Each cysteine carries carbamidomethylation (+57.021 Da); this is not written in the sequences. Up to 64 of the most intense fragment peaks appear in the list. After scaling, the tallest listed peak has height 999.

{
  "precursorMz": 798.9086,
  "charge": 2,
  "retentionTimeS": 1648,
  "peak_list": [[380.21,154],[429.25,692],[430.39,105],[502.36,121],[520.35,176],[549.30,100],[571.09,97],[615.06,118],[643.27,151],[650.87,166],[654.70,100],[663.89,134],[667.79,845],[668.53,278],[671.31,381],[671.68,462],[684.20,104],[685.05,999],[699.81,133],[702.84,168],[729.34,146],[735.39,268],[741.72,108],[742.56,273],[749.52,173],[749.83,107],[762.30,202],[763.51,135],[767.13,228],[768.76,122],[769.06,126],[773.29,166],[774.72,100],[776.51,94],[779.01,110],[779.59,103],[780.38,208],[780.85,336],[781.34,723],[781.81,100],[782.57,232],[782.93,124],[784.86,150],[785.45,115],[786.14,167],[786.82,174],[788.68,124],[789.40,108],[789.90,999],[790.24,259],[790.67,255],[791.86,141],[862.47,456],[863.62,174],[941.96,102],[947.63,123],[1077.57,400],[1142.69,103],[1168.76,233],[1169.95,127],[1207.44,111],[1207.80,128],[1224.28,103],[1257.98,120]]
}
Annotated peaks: {"429.25": "y4", "430.39": "y4 isotope", "520.35": "b4", "667.79": "y13^2+", "735.39": "b6", "749.52": "y14^2+", "789.40": "b7-17", "789.90": "precursor-18^2+", "862.47": "y9", "863.62": "y9 isotope", "1077.57": "y11"}
Putative peptide: VYKESQAASGFPNAK (fairly high)
Molecular formula: C71H109N19O23
Monoisotopic mass: 1595.7944 Da
Precursor error: +5.2 ppm
Explained intensity: 31%
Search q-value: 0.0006
Precursor neutral mass: 1595.803 Da

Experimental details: Organism(s): Arabidopsis thaliana. The proteins had been digested by trypsin. How were the spectra acquired? On Orbitrap Fusion, using CID. The fragment scans are low resolution (about ±0.5 m/z).